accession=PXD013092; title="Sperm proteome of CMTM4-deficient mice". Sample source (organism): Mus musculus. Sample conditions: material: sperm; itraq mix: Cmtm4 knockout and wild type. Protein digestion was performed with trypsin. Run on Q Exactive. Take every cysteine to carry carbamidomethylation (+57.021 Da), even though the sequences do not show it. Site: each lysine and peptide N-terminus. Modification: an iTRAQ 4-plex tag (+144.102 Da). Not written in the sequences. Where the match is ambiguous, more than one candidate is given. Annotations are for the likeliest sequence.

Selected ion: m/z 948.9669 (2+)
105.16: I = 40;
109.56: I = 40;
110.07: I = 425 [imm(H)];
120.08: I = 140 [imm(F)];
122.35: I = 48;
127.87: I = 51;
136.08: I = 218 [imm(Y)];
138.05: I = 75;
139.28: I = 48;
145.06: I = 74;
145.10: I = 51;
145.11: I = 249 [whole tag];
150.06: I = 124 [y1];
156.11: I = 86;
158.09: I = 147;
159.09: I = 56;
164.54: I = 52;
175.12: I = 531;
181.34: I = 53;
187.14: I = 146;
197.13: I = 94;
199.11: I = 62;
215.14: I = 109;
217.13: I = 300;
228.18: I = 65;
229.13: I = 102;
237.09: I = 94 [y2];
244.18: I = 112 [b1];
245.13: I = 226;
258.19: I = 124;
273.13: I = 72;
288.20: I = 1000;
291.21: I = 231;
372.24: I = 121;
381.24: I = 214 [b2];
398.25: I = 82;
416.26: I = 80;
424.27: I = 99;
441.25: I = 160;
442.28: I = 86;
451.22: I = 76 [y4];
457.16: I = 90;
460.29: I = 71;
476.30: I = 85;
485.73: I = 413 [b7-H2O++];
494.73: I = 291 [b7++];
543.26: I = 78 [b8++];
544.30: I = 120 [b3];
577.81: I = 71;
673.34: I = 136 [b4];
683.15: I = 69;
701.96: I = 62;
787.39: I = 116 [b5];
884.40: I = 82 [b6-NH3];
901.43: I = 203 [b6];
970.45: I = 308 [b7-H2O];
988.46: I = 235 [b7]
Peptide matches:
1. VHYENNSPFLTITSM [99%]
PTMs: only the fixed ones; Molecular formula: C82[13C]3H129N20[15N]O26S; Theoretical neutral mass: 1895.9209 Da; Error: -0.9 ppm; Source protein: Dolichyl-diphosphooligosaccharide--protein glycosyltransferase subunit 1 (Rpn1, Q91YQ5); Termini: one end was not made by the enzyme; Stretches of unproven order: F9-T11, I12-T13